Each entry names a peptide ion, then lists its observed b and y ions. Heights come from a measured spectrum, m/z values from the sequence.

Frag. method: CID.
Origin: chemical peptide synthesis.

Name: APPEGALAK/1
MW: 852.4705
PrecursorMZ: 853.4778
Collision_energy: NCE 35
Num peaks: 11
331.23 30 y3
395.19 20 b4
402.27 30 y4
452.21 120 b5
459.29 230 y5
523.25 220 b6
588.34 50 y6
636.34 749 b7
685.39 500 y7
707.37 999 b8
782.44 250 y8

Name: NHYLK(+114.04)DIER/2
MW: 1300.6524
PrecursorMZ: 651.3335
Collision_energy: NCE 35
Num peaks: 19
252.11 450 b2
304.16 70 y2
387.71 10 y5^2
415.17 340 b3
417.25 370 y3
443.21 30 b6^2
499.76 40 b7^2
525.78 70 y7^2
528.26 170 b4
532.27 280 y4
564.28 20 b8^2
594.31 779 y8^2
770.39 140 b5
774.41 370 y5
885.42 200 b6
887.49 679 y6
998.51 30 b7
1050.56 999 y7
1127.55 90 b8

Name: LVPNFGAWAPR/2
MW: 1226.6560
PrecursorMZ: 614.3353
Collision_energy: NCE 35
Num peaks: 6
343.21 10 y3
508.26 999 y9^2
657.35 20 y6
885.46 10 b8
956.50 10 b9
1015.51 80 y9